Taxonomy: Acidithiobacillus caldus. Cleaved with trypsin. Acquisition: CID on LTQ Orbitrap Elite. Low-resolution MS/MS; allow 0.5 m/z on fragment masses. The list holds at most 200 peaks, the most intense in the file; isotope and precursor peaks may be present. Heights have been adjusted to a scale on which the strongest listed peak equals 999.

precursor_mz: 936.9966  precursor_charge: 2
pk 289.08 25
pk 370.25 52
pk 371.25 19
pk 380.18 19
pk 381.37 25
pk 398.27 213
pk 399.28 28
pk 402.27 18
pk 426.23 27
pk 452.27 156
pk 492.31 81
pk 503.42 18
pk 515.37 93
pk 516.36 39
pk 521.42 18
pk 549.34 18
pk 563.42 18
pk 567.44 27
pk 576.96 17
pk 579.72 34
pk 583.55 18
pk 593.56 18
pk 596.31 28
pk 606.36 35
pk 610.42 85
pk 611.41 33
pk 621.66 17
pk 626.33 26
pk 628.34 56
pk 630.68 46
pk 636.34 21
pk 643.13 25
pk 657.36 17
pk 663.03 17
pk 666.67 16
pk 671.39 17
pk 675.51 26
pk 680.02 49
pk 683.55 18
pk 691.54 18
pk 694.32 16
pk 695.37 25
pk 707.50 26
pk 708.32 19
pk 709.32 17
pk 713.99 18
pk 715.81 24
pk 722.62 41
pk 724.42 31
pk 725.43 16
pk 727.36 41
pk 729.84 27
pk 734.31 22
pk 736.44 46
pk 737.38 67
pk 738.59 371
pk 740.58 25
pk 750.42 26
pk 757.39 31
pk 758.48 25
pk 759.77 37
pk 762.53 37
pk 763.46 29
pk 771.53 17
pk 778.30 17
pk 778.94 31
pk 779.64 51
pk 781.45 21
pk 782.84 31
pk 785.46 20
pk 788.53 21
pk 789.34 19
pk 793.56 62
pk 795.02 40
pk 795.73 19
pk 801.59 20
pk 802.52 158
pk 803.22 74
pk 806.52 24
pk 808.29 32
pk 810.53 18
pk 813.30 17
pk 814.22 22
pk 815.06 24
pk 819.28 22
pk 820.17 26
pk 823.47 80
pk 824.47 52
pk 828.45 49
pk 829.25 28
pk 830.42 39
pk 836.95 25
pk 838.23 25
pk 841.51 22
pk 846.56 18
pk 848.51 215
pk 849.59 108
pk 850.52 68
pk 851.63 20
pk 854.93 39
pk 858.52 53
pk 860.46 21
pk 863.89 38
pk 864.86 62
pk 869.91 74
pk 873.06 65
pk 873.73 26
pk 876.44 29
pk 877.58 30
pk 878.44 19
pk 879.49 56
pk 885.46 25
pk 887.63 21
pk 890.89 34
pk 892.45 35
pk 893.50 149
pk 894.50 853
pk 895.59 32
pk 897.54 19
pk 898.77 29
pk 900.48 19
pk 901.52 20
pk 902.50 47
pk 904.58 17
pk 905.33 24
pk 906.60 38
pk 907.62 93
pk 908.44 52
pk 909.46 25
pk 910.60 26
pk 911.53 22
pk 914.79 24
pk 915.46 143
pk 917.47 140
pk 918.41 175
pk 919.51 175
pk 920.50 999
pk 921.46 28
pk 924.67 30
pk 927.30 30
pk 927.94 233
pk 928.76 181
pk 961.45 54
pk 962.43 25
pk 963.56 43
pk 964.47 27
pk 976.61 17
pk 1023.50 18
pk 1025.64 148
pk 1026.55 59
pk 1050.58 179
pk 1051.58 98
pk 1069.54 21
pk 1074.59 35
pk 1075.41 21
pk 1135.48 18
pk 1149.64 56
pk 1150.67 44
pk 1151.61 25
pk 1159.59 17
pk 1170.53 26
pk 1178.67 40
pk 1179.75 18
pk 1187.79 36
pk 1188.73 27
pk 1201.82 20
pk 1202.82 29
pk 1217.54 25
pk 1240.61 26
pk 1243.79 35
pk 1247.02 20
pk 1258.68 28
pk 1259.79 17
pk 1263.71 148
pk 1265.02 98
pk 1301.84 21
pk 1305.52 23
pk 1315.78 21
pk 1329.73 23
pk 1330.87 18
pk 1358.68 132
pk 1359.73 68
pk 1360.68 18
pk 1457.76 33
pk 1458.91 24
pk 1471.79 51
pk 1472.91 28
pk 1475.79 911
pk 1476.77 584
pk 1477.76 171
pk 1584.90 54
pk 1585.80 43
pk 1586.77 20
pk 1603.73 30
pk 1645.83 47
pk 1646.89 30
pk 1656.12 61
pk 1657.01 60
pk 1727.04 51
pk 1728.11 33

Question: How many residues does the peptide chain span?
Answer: Length: 18 residues.

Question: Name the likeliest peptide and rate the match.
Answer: KVGIPDNVSDSMDLLAAK
Conf.: high, 99%

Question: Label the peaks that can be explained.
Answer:
381.37,b4-NH3
398.27,b4
399.28,b4 M+1
515.37,y5
516.36,y5 M+1
610.42,b6
611.41,b6 M+1
707.50,b7-NH3
724.42,b7
725.43,b7 M+1
738.59,y14++
806.52,b8-NH3
848.51,y8
849.59,y8 M+1
893.50,b9-NH3
910.60,b9
927.94,precursor-H2O++
963.56,y9
964.47,y9 M+1
1025.64,b10
1026.55,b10 M+1
1050.58,y10
1051.58,y10 M+1
1149.64,y11
1150.67,y11 M+1
1263.71,y12
1358.68,b13
1359.73,b13 M+1
1457.76,y14-H2O
1458.91,y14-H2O M+1
1471.79,b14
1472.91,b14 M+1
1475.79,y14
1476.77,y14 M+1
1584.90,b15
1585.80,b15 M+1
1645.83,y16
1646.89,y16 M+1

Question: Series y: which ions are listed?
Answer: y5, y8, y9, y10, y11, y12, y14 and y16.

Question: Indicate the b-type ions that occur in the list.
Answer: b4, b6, b7, b9, b10, b13, b14 and b15.

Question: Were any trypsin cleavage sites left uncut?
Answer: No cut occurred after K1, so the count is 1.

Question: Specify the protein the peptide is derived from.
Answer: Disulfide reductase (BAE30_06745, A0A1E7YWJ5), residues 283 to 300 (other genes whose proteins hold it: 2).